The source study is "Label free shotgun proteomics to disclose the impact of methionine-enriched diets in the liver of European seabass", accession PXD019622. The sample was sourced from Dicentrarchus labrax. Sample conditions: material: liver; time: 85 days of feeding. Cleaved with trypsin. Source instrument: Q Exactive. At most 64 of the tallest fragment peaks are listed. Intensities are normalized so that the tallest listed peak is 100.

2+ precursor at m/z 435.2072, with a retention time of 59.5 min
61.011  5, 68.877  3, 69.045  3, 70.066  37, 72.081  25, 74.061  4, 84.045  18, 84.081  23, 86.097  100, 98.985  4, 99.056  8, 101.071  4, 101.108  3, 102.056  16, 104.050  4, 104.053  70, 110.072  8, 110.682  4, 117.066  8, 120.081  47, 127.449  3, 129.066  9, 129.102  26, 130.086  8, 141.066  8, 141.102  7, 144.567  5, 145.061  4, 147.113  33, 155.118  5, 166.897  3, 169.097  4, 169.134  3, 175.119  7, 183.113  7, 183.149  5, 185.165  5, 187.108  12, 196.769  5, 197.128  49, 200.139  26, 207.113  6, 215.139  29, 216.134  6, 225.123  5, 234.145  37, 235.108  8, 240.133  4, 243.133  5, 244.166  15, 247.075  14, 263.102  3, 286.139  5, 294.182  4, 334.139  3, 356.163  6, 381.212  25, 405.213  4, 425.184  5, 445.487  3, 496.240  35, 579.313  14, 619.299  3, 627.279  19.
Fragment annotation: 147.113 (y1), 234.145 (y2), 381.212 (y3), 496.240 (y4), 627.279 (y5), 243.133 (b2), 129.102 (y1-H2O), 130.086 (y1-NH3), 216.134 (y2-H2O), 225.123 (b2-H2O), 356.163 (b3-H2O), 102.056 (a1), 215.139 (a2), 207.113 (internal-FS-CO), 235.108 (internal-FS), 247.075 (internal-MD), 263.102 (internal-DF), 84.045 (immonium E-H2O), 84.081 (immonium K-NH3), 86.097 (immonium L/I), 101.108 (immonium K), 104.053 (immonium M), 120.081 (immonium F)
Best match: ELMDFSK 99%
Modifications: none
Calculated mass: 868.4001 Da
Error: -0.2 ppm
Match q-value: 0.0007
Protein match: T-complex protein 1 subunit theta (cct8, A0A8C4F819)
Order taken from the database: E1-L2